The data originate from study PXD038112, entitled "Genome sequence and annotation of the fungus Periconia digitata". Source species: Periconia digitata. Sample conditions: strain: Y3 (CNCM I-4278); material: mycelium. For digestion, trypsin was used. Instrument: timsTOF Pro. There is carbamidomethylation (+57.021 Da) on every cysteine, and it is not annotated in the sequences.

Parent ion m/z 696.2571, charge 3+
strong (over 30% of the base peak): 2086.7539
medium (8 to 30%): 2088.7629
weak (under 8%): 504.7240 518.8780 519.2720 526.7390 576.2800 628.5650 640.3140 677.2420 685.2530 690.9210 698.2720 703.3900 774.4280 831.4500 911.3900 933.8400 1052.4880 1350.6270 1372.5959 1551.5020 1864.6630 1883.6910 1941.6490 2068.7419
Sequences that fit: {"GFDDTQAGSFPCGGFDEVK, carrying an iron(III) ion in place of three protons (+52.911 Da) at an undetermined site": "40%"}
Marked peaks: y8 at 911.3900 | y9^2 at 504.7240 | y17-H2O at 1864.6630 | precursor at 2086.7539